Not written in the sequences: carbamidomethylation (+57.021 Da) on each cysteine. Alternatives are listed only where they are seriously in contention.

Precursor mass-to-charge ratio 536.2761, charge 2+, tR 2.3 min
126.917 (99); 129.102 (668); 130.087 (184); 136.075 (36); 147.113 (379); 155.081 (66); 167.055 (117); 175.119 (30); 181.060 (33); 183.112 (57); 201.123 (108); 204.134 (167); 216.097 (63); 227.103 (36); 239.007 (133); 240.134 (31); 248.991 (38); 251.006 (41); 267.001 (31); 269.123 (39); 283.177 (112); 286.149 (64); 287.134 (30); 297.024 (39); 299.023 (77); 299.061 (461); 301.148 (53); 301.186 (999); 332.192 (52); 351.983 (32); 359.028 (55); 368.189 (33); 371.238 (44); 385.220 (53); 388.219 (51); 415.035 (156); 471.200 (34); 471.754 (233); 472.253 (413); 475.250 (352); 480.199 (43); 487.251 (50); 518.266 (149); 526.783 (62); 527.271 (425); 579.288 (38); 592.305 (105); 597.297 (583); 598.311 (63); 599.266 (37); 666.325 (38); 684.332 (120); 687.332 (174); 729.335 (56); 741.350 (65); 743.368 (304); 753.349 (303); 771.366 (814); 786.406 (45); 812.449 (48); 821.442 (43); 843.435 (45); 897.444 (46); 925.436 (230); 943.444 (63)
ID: ERVPDSSPGK (99%)
PTMs: none; Formula: C44H74N14O17; Calculated mass: 1070.5356 Da; Explained intensity: 68%; Order not shown by the fragments: P4-D5
Interpreted peaks: 129.102 (y(1)-H2O), 130.087 (y(1)-NH3), 147.113 (y(1)), 155.081 (int(PG)), 204.134 (y(2)), 269.123 (b(2)-NH3), 283.177 (y(3)-H2O), 286.149 (b(2)), 301.186 (y(3)), 368.189 (b(3)-NH3), 385.220 (b(3)), 388.219 (y(4)), 471.754 (y(9)(2+)), 475.250 (y(5)), 527.271 (precursor-H2O(2+)), 579.288 (b(5)-H2O), 597.297 (b(5)), 666.325 (b(6)-H2O), 684.332 (b(6)), 687.332 (y(7)), 743.368 (a(7)), 753.349 (b(7)-H2O), 771.366 (b(7)), 786.406 (y(8)), 897.444 (a(9)), 925.436 (b(9))

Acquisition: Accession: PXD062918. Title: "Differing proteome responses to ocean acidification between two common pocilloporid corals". Species: Stylophora pistillata. The study asks how two pocilloporid corals, Stylophora pistillata and Pocillopora damicornis, adjust their proteomes to ocean acidification. Colonies were kept for about two months in seawater at control (~480 ppm), moderate (~940 ppm) or high (~2800 ppm) pCO2, and whole-body tissue was analysed by label-free quantitative proteomics with three or more replicates per species and treatment. Sample details: material: whole body tissue; treatment: seawater pCO2 ~940 ppm; time: 62 days; medium: seawater at 28 C; method: Q Exactive HF, label-free. The proteins had been digested by trypsin. The technique used to fragment the peptides was HCD.